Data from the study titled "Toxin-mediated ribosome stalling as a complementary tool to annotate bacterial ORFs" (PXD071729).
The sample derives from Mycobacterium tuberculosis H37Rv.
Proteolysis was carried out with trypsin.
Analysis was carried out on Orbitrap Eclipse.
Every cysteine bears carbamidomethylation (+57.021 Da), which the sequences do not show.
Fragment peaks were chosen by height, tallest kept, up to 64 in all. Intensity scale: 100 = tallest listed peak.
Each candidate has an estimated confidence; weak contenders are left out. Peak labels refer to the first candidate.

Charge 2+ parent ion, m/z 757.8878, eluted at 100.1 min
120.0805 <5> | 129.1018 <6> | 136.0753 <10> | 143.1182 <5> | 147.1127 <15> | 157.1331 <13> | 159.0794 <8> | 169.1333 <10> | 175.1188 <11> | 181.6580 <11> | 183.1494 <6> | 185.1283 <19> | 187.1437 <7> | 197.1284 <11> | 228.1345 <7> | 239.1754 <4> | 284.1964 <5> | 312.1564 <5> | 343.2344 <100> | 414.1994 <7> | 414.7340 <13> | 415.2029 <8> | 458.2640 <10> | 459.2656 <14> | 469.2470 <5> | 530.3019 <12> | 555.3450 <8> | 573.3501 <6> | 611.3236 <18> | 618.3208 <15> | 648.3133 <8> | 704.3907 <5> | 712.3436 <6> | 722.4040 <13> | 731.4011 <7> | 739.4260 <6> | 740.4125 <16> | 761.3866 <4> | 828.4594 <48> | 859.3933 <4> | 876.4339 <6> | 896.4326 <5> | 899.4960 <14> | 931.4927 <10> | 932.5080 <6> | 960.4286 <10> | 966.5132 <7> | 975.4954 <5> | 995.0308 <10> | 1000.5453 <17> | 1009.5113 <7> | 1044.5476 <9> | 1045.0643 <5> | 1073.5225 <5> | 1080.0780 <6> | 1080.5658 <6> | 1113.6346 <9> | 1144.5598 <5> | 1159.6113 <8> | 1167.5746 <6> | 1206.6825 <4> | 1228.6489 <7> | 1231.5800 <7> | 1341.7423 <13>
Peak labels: 175.12 -> y1 +R, 712.34 -> y5, 859.39 -> y6 +M[Oxidation], 960.43 -> y7 +T, 1073.52 -> y8 +L, 1144.56 -> y9 +A, 1231.58 -> y10 +S, 284.20 -> b3 +VAL, 555.35 -> b6 +SAL, 896.43 -> y7-CH4SO, 1009.51 -> y8-CH4SO, 143.12 -> a2, 120.08 -> Imm-F
Proposed peptide: VALSALTM[Oxidation]AEW[Trp->Kynurenin]FR, probability 0.35
Neutral mass: 1513.761 Da